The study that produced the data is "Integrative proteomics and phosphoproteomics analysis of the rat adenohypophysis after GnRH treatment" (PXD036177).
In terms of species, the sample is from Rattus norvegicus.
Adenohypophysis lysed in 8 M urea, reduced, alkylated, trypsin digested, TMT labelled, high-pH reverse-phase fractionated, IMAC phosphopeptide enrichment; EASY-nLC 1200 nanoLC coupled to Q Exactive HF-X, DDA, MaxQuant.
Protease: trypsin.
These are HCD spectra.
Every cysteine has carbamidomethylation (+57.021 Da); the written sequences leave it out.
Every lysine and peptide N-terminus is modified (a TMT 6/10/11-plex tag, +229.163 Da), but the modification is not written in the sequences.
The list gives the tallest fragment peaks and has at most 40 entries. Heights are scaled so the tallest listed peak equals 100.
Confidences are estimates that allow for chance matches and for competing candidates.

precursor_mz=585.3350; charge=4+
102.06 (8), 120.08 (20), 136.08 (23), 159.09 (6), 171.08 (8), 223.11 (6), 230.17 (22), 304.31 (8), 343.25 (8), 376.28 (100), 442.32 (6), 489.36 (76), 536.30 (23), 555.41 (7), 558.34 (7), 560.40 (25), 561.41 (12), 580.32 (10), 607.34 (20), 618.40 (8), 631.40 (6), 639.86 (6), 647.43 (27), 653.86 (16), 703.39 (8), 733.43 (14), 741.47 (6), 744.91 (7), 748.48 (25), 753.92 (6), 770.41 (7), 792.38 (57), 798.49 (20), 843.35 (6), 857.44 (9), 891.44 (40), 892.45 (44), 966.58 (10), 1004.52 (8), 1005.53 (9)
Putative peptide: IDGDKDGFVTVDELK
Certainty: 99%
Next best: nothing close
PTMs: only the fixed ones
Formula: C96[13C]12H175N20[15N]3O33
Calculated mass: 2337.3036 Da
Error: +3.1 ppm
Bond coverage: 9 of 14
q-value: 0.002
Protein match: Calumenin (Calu, G3V6S3)
Observed mass: 2337.311 Da
Residues the ladder does not order: D2-G7
Interpreted peaks: {"102.06": "immonium E", "120.08": "immonium F", "230.17": "cleaved tag", "343.25": "b1", "376.28": "y1", "489.36": "y2", "580.32": "b7^2+", "618.40": "y3", "653.86": "b8^2+", "703.39": "b9^2+", "733.43": "y4", "744.91": "b10-H2O^2+", "753.92": "b10^2+"}
Another precursor seems to contribute: LVLADGVSYACK (3+, m/z 585.34): b2 442.32, y2 536.30, b3 555.41, y3 607.34, b5 741.47, y4 770.41, b6 798.49, y5 857.44